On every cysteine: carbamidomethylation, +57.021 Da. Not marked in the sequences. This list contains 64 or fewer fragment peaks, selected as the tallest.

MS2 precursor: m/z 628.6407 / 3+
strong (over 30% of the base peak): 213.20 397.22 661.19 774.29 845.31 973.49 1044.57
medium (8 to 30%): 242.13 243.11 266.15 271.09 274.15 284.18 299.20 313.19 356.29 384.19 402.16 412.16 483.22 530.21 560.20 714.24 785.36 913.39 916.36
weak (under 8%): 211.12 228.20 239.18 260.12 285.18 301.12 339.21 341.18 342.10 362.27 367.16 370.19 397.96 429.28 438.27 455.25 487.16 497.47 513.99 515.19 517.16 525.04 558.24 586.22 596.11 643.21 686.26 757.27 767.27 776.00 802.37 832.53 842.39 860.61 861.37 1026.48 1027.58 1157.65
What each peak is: y2 +VR = 274.15, y6(2+) = 384.19, y10(2+) = 661.19, y12(2+) +DD = 776.00, y13(2+) +I = 832.53, y5-18 = 586.22
Proposed peptide: YGIDDIRHFYTNDVR (0.90)
Formula: C84H122N24O26 | Error: +2.2 ppm | Intensity explained: 13% | Cleavages seen: 5 of 14 | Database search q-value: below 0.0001 | From protein: Phenylalanine--tRNA ligase alpha subunit (pheS, P17921) | Position in protein: 322-336 | Neutral mass: 1882.900 Da

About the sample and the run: Species: Bacillus subtilis subsp. subtilis NCIB 3610 = ATCC 6051 = DSM 10. Sample conditions: strain: NCIB 3610; material: pellicle biofilm cells; time: 28 h. Protein cleavage by trypsin. Fragmentation = HCD. Expect fragment mass errors of up to 0.5 m/z.